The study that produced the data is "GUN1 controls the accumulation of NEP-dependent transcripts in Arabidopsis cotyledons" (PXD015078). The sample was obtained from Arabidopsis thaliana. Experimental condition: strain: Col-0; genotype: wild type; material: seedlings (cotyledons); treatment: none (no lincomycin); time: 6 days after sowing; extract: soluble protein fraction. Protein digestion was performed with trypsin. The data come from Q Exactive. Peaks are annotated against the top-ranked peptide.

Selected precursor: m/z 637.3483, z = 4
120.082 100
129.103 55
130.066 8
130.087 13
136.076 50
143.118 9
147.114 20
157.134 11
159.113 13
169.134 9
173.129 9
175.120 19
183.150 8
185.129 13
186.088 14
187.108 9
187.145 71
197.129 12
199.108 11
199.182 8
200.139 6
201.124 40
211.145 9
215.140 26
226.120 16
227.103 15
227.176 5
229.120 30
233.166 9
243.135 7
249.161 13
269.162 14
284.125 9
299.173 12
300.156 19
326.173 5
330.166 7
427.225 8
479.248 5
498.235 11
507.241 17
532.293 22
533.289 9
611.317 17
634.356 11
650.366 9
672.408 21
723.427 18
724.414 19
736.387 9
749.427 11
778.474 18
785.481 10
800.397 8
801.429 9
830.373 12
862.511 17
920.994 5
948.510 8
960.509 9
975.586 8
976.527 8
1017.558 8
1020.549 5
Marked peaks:
y(1) +K	147.114
y(5)	634.356
y(8) +NEV	976.527
y(16) 2+	960.509
b(2) +TL	215.140
b(3) +D	330.166
y(1)-H2O	129.103
y(1)-NH3	130.087
b(2)-H2O	197.129
b(17)-NH3 2+	948.510
a(2)	187.145
Interpretation: TLDIALDLITHHNINEVVQM(ox)LK
Estimated probability: 85%
Runners-up: anything else (confidence 15%)
Formula: C112H188N30O35S | Protein: Coatomer subunit beta-2 (At4g31490, Q9SV20) | Position in protein: 336-357 | Order not fixed by the main ion series: T1-L2, I4-L6, D7-I14, N15-V17, V18-L21